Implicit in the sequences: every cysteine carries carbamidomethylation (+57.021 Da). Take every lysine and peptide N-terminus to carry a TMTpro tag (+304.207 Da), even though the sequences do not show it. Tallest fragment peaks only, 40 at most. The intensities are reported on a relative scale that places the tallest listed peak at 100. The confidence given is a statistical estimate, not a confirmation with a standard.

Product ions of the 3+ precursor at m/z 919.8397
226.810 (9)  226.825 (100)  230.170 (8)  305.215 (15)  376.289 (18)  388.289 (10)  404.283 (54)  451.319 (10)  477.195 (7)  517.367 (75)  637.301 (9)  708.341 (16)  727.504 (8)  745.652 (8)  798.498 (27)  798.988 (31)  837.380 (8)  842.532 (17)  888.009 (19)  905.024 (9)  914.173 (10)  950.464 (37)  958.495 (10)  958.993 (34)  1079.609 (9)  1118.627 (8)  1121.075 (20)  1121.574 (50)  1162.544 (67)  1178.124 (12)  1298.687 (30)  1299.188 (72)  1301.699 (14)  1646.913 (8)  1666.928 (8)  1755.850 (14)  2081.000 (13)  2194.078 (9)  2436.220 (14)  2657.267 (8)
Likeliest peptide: VLPLDSYAKPDIEANYQGR, probability 99%
Formula: C112[13C]14H199N27[15N]4O37; Precursor error: -0.8 ppm; Backbone bonds with an ion: 9 of 18; Peptide ends: one end was not made by the enzyme; Residues whose order the peaks leave open: P3-L4, S6-K9, P10-D11, N15-R19
Fragment annotation: intact tag at 305.215; a1 at 376.289; b1 at 404.283; b2 at 517.367; y5 at 637.301; y6 at 708.341; b4 at 727.504; y7 at 837.380; b5 at 842.532; precursor-NH3^3 at 914.173; y8 at 950.464; y14^2 at 958.495; y17^2 at 1121.075; y17^2 M+1 at 1121.574; y10 at 1162.544

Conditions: The protein sample was treated with trypsin for digestion. Instrument used: Orbitrap Fusion Lumos.